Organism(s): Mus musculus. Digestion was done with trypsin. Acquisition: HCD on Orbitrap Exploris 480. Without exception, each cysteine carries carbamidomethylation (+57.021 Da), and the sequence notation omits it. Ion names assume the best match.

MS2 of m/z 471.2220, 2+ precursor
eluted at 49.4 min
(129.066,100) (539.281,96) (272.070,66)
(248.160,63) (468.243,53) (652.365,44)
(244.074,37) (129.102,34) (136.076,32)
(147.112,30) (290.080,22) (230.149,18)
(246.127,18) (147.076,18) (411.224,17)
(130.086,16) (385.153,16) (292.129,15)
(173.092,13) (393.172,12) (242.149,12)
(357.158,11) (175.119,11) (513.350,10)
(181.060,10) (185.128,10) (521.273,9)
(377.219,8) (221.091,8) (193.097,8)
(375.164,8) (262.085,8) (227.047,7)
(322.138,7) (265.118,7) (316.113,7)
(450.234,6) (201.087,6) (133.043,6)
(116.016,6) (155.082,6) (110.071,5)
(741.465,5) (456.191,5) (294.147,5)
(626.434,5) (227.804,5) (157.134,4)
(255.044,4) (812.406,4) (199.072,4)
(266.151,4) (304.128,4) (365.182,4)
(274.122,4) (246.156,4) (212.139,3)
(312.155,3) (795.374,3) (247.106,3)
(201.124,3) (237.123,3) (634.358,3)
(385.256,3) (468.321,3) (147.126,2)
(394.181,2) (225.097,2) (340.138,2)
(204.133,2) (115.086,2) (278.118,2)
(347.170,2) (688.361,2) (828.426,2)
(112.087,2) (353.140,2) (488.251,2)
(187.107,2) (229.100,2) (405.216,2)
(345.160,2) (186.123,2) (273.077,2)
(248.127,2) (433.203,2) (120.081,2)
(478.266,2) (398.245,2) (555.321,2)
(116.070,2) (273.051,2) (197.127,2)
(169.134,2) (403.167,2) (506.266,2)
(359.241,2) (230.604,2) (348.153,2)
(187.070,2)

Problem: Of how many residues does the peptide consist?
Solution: 8 residues long.

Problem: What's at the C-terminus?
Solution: Lysine, i.e. K.

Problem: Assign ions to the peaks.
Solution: {"y1 +K": 147.11, "y2 +T": 248.16, "y3 +Y": 411.22, "y4 +G": 468.24, "y5 +A": 539.28, "y6 +I": 652.37, "b2 +EC": 290.08, "b3 +I": 403.17, "y1-H2O": 129.10, "y1-NH3": 130.09, "y2-H2O": 230.15, "y4-H2O": 450.23, "y5-H2O": 521.27, "y6-H2O": 634.36, "y7-NH3": 795.37, "b2-H2O": 272.07, "b3-H2O": 385.15, "b4-H2O": 456.19, "a2": 262.09, "internal-AG": 129.07, "internal-IA-CO": 157.13, "internal-IA": 185.13, "internal-GY-CO": 193.10, "internal-GY": 221.09, "internal-YT-CO": 237.12, "internal-IAG": 242.15, "internal-CI-CO": 246.13, "internal-YT-H2O": 247.11, "internal-YT": 265.12, "internal-CI": 274.12, "internal-AGY": 292.13, "internal-GYT-H2O": 304.13, "internal-GYT": 322.14, "internal-CIA": 345.16, "imm C(cam)": 133.04, "imm Y": 136.08}

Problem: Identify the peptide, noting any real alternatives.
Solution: ECIAGYTK
How sure: 99%